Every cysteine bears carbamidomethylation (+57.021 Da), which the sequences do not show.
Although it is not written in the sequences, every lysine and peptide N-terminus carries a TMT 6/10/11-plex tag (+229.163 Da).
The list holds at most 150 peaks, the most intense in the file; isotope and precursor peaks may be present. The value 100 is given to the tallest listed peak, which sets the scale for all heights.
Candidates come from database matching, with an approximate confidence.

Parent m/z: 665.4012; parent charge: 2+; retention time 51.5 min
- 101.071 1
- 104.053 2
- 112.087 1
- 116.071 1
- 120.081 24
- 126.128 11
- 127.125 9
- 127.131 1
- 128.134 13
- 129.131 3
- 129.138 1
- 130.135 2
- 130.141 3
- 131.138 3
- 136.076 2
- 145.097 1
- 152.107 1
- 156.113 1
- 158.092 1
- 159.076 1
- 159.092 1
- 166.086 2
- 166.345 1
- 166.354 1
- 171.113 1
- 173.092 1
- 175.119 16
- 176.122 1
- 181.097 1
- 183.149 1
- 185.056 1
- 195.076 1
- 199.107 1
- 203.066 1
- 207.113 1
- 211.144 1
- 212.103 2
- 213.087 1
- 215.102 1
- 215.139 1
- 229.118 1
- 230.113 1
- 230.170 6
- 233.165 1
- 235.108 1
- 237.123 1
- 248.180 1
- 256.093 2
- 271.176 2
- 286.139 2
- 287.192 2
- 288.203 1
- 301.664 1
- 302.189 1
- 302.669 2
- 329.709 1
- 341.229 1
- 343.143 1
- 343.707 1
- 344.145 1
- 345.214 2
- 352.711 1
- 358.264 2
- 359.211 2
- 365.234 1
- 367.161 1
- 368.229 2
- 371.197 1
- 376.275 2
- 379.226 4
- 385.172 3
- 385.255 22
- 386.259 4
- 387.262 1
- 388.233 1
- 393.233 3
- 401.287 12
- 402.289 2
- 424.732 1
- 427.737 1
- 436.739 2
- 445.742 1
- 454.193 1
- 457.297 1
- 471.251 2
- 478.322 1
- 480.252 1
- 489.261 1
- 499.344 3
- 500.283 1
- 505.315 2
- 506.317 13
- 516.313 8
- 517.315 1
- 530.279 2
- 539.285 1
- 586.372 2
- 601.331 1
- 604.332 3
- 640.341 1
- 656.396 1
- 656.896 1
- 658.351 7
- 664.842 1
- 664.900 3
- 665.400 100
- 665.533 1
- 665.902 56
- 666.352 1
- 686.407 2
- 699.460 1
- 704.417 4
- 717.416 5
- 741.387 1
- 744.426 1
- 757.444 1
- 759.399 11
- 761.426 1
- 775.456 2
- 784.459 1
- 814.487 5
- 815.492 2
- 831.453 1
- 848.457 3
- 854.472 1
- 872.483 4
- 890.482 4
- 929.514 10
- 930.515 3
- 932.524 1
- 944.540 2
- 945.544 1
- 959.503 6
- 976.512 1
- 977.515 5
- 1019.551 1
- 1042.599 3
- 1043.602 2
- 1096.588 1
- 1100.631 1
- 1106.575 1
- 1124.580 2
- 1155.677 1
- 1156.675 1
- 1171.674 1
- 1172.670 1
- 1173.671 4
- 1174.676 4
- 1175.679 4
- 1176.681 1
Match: GVLSLDDLIR - 0.99
PTMs: only the fixed ones | Calculated monoisotopic mass: 1328.7867 Da | Share of listed intensity explained: 56% | Bonds covered: 9 of 9 | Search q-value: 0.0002 | Measured neutral mass: 1328.788 Da
Fragment assignments: 112.087 -> immonium R-NH3; 126.128 -> reporter; 127.125 -> reporter; 127.131 -> reporter; 128.134 -> reporter; 129.131 -> reporter; 129.138 -> reporter; 130.135 -> reporter; 130.141 -> reporter; 131.138 -> reporter; 158.092 -> y1-NH3; 175.119 -> y1; 176.122 -> y1 iso1; 230.170 -> cleaved tag; 271.176 -> y2-NH3; 287.192 -> b1; 288.203 -> y2; 344.145 -> internal-LDD; 358.264 -> a2; 401.287 -> y3; 402.289 -> y3 iso1; 499.344 -> b3; 516.313 -> y4; 517.315 -> y4 iso1; 586.372 -> b4; 656.396 -> parent-H2O++; 656.896 -> parent-H2O++ iso1; 665.400 -> parent++; 665.902 -> parent++ iso1; 699.460 -> b5; 744.426 -> y6; 814.487 -> b6; 815.492 -> b6 iso1; 831.453 -> y7; 929.514 -> b7; 930.515 -> b7 iso1; 944.540 -> y8; 945.544 -> y8 iso1; 1042.599 -> b8; 1043.602 -> b8 iso1; 1155.677 -> b9; 1156.675 -> b9 iso1
Further peaks fit a co-eluting peptide: YIPTADSFLTGTDPLR, 3+, precursor 666.03. Ions: 385.255 -> y3; 500.283 -> y4; 506.317 -> b2; 601.331 -> y5; 658.351 -> y6; 704.417 -> b4; 759.399 -> y7; 775.456 -> b5; 872.483 -> y8; 890.482 -> b6; 977.515 -> b7; 1019.551 -> y9; 1124.580 -> b8

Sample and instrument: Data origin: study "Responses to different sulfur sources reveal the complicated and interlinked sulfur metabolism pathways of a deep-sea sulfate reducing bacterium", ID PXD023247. Material from Oceanidesulfovibrio marinus was analysed. The sample: run type: fraction series; strain: CS1; material: cells. enzyme=trypsin. Instrument used: Q Exactive Plus. Fragmentation used: HCD.